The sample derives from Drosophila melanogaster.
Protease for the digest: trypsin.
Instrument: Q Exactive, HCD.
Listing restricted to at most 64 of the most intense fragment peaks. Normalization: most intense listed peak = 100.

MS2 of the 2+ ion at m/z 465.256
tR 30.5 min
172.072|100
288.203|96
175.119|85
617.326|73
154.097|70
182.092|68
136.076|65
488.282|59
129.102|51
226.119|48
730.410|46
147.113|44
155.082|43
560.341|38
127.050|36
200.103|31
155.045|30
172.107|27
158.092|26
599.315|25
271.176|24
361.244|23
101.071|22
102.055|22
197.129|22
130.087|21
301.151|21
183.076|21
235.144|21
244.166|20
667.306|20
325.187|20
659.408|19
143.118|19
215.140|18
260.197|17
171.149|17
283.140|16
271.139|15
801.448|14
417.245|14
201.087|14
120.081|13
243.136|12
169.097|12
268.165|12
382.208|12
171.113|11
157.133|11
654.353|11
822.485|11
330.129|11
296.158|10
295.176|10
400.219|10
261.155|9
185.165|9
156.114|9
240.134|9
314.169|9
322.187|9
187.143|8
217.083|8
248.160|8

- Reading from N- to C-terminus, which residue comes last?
  That is arginine (R).

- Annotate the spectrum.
    175.119 y1 +R
  288.203 y2 +I
  417.245 y3 +E
  488.282 y4 +A
  617.326 y5 +E
  730.410 y6 +I
  801.448 y7 +A
  200.103 b2 +QA
  158.092 y1-NH3
  271.176 y2-NH3
  400.219 y3-NH3
  599.315 y5-H2O
  182.092 b2-H2O
  183.076 b2-NH3
  295.176 b3-H2O
  296.158 b3-NH3
  101.071 a1
  172.107 a2
  314.169 int. AIE
  330.129 int. EAE
  102.055 imm E

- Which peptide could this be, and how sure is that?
  QAIEAEIR (very strong)

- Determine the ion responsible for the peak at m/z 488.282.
  m/z 488.282 is y4: the last 4 residues (AEIR), charge 1+.

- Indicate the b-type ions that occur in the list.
  b2.

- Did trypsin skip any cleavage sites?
  Count: 0.

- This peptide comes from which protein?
  Transitional endoplasmic reticulum ATPase TER94 (TER94, Q7KN62), residues 698 to 705; the same sequence is also encoded elsewhere (other genes: 1).